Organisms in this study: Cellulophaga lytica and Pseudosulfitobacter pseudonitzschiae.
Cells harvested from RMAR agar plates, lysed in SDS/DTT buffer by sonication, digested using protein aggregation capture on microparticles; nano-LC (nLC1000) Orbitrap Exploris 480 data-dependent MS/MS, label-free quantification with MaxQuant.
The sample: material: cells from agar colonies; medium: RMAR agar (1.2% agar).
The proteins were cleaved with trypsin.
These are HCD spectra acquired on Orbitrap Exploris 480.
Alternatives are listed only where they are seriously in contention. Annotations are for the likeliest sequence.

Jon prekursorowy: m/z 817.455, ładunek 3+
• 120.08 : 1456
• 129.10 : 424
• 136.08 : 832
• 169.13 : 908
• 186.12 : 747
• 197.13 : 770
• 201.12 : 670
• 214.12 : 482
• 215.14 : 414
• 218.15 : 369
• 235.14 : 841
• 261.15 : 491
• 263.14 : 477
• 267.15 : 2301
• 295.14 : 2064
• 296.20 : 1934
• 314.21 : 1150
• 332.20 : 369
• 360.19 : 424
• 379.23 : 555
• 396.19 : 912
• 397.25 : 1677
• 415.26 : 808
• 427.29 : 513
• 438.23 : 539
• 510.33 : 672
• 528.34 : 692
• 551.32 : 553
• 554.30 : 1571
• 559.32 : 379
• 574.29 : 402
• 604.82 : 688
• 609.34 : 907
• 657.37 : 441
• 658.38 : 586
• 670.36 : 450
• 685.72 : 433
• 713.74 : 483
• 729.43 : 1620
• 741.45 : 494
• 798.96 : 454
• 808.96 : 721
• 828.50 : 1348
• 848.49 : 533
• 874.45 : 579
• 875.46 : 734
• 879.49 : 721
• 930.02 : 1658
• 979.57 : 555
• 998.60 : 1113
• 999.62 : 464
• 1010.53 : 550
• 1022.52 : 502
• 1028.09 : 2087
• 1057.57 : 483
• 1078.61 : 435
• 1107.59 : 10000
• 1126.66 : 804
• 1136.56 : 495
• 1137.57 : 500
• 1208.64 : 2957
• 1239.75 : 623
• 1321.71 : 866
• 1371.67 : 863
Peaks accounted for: immonium F 120.08, y1-18 129.10, immonium Y 136.08, y2-17 201.12, y2 218.15, a2 267.15, b2 295.14, y3 332.20, int(PVY) 360.19, b3 396.19, y5 559.32, int(PVYVD) 574.29, y19^3 685.72, y7 729.43, y14^2 741.45, y15^2 798.96, y8 828.50, y16^2 848.49, y17^2 930.02, y18^2 979.57, y10 998.60, y19^2 1028.09, y20^2 1078.61, y11 1126.66, y12 1239.75
Interpretation: FFTPVYVDNKLQGIVGLNLNAK
Probability correct: 0.99
Modifications: none
Calculated monoisotopic mass: 2449.3369 Da
Matched intensity: 36%
Bond coverage: 15 of 21
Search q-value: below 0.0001
Precursor neutral mass: 2449.343 Da
Order taken from the database: N9-K10, G13-I14, G16-L17, N18-L19, A21-K22
Likely co-fragmented peptide: LSILTPMGTAVIGYAK [z=2] - b3 314.21, b4 427.29, y4 438.23, b5 528.34, y5 551.32, y9 879.49, y10 1010.53, y11 1107.59, y12 1208.64